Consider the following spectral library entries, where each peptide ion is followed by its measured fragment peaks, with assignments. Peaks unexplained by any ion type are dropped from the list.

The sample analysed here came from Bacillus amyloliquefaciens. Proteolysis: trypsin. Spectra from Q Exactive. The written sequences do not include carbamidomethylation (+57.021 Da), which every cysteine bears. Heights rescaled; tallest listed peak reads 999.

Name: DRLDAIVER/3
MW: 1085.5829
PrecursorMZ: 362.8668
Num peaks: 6
175.118 635 y1
255.106 126 b2-NH3
304.161 147 y2
403.229 802 y3
500.245 999 b4
571.283 457 b5
Match probability: 99%

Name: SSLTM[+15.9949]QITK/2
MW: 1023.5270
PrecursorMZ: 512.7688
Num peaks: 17
101.071 156 imm. Q
129.102 581 y1-H2O
130.086 205 y1-NH3
147.076 648 a2
147.113 547 y1
175.071 434 b2
248.160 466 y2
270.146 154 b3-H2O
361.241 144 y3
377.149 170 internal TM[+15.9949]Q
490.233 151 internal LTM[+15.9949]Q
572.340 130 y5-CH4SO
636.337 388 y5
673.385 568 y6-CH4SO
737.385 999 y6
786.475 209 y7-CH4SO
850.470 176 y7
Match probability: 99%

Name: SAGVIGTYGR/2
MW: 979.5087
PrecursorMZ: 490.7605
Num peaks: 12
131.081 360 a2
136.075 591 imm. Y
159.076 518 b2
175.119 139 y1
216.098 716 b3
287.171 359 a4
315.167 129 b4
322.143 73 internal GTY
553.273 884 y5
666.356 999 y6
765.433 87 y7
822.444 325 y8
Match probability: 99%

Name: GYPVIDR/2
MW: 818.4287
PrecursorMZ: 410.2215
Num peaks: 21
112.087 24 imm. R-NH3
136.076 858 imm. Y
158.092 62 y1-NH3
169.134 667 internal PV-CO
175.119 539 y1
185.165 16 internal VI-CO
193.097 999 a2
197.128 266 internal PV
213.159 13 internal VI
221.091 30 b2
273.119 89 y2-NH3
290.147 89 y2
300.179 524 y5++
310.214 17 internal PVI
386.203 30 y3-NH3
403.230 832 y3
425.241 26 internal PVID
502.299 743 y4
581.341 21 y5-H2O
582.321 29 y5-NH3
599.351 914 y5
Match probability: 99%

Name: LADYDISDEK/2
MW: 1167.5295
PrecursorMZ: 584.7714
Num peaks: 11
129.102 294 y1-H2O
136.076 215 imm. Y
157.133 999 a2
185.128 294 b2
276.155 334 y2
300.154 145 b3
394.123 212 internal DYD
478.212 291 y4
591.301 258 y5
869.375 182 y7
984.414 624 y8
Match probability: 99%

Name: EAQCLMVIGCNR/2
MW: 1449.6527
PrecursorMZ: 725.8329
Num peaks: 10
101.071 180 imm. Q
175.118 122 y1
311.134 151 b3-H2O
506.214 755 y4
584.248 120 b5-H2O
619.297 999 y5
718.369 791 y6
849.402 993 y7
962.486 502 y8
1122.509 531 y9
Match probability: 99%